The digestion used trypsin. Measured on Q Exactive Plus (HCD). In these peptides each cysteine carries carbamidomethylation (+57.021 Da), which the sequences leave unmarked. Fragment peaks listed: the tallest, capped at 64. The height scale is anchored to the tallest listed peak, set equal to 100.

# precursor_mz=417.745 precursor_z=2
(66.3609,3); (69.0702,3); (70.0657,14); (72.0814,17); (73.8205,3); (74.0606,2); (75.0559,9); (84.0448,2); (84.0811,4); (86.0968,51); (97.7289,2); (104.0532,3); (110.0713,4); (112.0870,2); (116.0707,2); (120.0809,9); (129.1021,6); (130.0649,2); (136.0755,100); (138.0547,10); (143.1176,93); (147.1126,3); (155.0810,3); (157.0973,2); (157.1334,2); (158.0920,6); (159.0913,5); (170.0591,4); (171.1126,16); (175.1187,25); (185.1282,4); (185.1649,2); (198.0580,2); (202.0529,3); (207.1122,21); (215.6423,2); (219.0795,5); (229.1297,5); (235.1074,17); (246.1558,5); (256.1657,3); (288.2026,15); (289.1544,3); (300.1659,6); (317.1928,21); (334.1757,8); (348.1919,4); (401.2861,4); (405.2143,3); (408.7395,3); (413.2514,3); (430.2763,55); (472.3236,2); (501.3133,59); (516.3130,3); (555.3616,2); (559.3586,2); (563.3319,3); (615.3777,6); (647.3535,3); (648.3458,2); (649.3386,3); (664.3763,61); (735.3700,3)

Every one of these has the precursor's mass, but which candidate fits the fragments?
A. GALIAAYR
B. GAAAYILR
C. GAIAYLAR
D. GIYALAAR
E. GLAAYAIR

Choice D, GIYALAAR. Looking at matched b and y ions, we get 1 for A, 3 for B, 2 for C, 10 for D and 4 for E.

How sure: 99%
Marked peaks:
86.0968	imm. L/I
112.0870	imm. R-NH3
136.0755	imm. Y
143.1176	a_2
157.1334	internal AL-CO
158.0920	y_1-NH3
171.1126	b_2
175.1187	y_1
185.1282	internal AL
207.1122	internal YA-CO
215.6423	y_4^2+
229.1297	y_2-NH3
235.1074	internal YA
246.1558	y_2
256.1657	internal ALA
300.1659	y_3-NH3
317.1928	y_3
334.1757	b_3
348.1919	internal IYA
405.2143	b_4
408.7395	precursor-H2O^2+
413.2514	y_4-NH3
430.2763	y_4
501.3133	y_5
647.3535	y_6-NH3
664.3763	y_6